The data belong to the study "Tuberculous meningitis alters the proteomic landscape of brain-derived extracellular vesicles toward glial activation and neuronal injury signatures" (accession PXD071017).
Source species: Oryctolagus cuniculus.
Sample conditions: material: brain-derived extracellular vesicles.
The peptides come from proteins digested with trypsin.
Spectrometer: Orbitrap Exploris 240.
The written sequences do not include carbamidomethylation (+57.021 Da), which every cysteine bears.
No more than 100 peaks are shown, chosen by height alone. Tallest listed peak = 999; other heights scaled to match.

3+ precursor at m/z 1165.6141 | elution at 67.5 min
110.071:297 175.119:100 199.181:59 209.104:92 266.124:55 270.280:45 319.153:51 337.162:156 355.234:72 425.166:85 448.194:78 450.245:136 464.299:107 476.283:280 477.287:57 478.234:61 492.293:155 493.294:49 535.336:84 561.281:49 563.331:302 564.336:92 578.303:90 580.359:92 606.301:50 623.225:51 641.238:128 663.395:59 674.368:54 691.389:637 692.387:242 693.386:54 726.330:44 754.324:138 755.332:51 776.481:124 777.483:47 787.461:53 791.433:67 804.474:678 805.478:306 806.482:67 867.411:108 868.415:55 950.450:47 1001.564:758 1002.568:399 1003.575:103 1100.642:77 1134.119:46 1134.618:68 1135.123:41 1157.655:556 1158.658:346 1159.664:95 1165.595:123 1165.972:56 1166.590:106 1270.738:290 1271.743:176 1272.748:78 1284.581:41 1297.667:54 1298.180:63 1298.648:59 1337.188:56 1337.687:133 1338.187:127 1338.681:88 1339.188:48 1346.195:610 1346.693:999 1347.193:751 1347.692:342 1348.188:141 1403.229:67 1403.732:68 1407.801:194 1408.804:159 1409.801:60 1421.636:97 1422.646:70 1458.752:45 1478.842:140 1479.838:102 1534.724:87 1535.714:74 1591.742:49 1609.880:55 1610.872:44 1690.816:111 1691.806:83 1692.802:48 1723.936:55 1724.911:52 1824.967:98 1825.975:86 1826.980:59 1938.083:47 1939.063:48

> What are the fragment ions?
* 175.119 = y1
* 476.283 = y4
* 791.433 = y7
* 1001.564 = y9
* 1100.642 = y10
* 1157.655 = y11
* 1270.738 = y12
* 1407.801 = y13
* 1478.842 = y14
* 1609.880 = y15
* 1723.936 = y16
* 1824.967 = y17
* 1938.083 = y18
* 1134.119 = y21^2
* 1297.667 = y24^2
* 1346.195 = y25^2
* 355.234 = b3
* 492.293 = b4
* 563.331 = b5
* 691.389 = b6
* 804.474 = b7
* 1337.188 = y25-H2O^2
* 1337.687 = y25-NH3^2
* 674.368 = b6-NH3
* 787.461 = b7-NH3
* 606.301 = b11-NH3^2
* 1298.648 = b12-NH3
* 199.181 = a2
* 464.299 = a4
* 535.336 = a5
* 663.395 = a6
* 776.481 = a7
* 209.104 = int. HA
* 266.124 = int. QH
* 337.162 = int. QHA
* 425.166 = int. PPDD
* 450.245 = int. IQHA
* 110.071 = immonium H
* 477.287 = y4 isotope
* 493.294 = b4 isotope
* 564.336 = b5 isotope
* 692.387 = b6 isotope
* 693.386 = b6 2nd isotope
* 777.483 = a7 isotope
* 805.478 = b7 isotope
* 806.482 = b7 2nd isotope
* 1002.568 = y9 isotope
* 1003.575 = y9 2nd isotope
* 1134.618 = y21^2 isotope
* 1135.123 = y21^2 2nd isotope
* 1158.658 = y11 isotope
* 1159.664 = y11 2nd isotope
* 1271.743 = y12 isotope
* 1272.748 = y12 2nd isotope
* 1298.180 = y24^2 isotope
* 1338.187 = y25-NH3^2 isotope
* 1338.681 = y25-NH3^2 2nd isotope
* 1339.188 = y25-NH3^2 3rd isotope
* 1346.693 = y25^2 isotope
* 1347.193 = y25^2 2nd isotope
* 1347.692 = y25^2 3rd isotope
* 1408.804 = y13 isotope
* 1409.801 = y13 2nd isotope
* 1479.838 = y14 isotope
* 1610.872 = y15 isotope
* 1825.975 = y17 isotope
* 1826.980 = y17 2nd isotope

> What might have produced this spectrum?
LIQHAQIPPDDSEIITNMAHLGVPIVTDSTLR (0.99)

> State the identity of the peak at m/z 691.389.
m/z 691.389, ion b6, the first 6 residues (LIQHAQ), charge 1+.

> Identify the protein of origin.
Syntaxin-binding protein 1 (STXBP1, G1TMP7), residues 413 to 444.

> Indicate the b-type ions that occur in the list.
b3, b4, b5, b6 and b7.